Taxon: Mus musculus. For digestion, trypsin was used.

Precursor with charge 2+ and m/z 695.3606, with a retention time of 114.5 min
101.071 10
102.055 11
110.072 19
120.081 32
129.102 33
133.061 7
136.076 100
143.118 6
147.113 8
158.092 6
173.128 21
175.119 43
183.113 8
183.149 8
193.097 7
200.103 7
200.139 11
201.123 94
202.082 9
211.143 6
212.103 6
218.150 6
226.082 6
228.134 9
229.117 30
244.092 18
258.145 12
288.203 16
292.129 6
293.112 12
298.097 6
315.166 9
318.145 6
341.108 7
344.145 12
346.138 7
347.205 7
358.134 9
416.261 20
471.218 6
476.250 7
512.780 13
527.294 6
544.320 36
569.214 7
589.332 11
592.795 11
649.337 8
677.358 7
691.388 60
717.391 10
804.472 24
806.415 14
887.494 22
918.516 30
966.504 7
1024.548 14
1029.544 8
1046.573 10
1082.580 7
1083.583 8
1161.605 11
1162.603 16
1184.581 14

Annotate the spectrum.
m/z 101.071: Q immonium
m/z 120.081: F immonium
m/z 158.092: y1-NH3
m/z 175.119: y1
m/z 200.139: int NL-CO
m/z 201.123: a2
m/z 228.134: int NL
m/z 229.117: b2
m/z 244.092: int DQ
m/z 288.203: y2
m/z 344.145: b3
m/z 358.134: int DQN
m/z 416.261: y3
m/z 471.218: int LDQN
m/z 527.294: y4-NH3
m/z 544.320: y4
m/z 569.214: b5-NH3
m/z 691.388: y5
m/z 804.472: y6
m/z 918.516: y7
m/z 1029.544: y8-NH3
m/z 1046.573: y8
m/z 1161.605: y9
m/z 1162.603: y9 iso1

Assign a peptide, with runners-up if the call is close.
DLDQNLFQQLR
Reliability: 99%
Alternatives: -